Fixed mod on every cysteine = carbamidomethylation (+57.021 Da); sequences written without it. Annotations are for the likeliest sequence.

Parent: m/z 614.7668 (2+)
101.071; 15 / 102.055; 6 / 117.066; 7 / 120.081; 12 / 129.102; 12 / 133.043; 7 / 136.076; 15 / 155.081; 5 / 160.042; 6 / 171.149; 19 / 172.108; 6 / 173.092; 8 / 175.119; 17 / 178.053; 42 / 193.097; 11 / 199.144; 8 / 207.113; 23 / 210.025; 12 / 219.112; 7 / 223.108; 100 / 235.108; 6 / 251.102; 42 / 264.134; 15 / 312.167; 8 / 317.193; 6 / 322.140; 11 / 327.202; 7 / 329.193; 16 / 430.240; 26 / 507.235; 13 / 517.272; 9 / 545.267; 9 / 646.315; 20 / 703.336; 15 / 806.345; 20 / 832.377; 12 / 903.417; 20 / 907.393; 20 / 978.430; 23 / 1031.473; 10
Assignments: 175.119 -> y1 +R; 329.193 -> y3 +PG; 430.240 -> y4 +T; 545.267 -> y5 +D; 646.315 -> y6 +T; 806.345 -> y7 +C; 907.393 -> y8 +T; 978.430 -> y9 +A; 251.102 -> b2 +SY; 322.140 -> b3 +A; 312.167 -> y3-NH3; 264.134 -> y5-H2O^2; 223.108 -> a2; 155.081 -> internal PG; 173.092 -> internal AT; 207.113 -> internal YA-CO; 235.108 -> internal YA; 133.043 -> C(cam) immonium; 136.076 -> Y immonium
What it could be: {"SYATCTDTPGR": "very high, 99%"}
Chemical formula: C49H77N15O20S
Theoretical neutral mass: 1227.5190 Da
Precursor error: +0.0 ppm
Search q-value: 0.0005

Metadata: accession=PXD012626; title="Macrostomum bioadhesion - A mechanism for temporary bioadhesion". Origin (species): Macrostomum lignano. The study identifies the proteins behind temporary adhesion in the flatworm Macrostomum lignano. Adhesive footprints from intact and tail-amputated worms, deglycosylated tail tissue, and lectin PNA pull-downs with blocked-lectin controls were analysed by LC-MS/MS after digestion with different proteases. The proteins had been digested by trypsin. The measurements used Q Exactive as the mass spectrometer and HCD for fragmentation.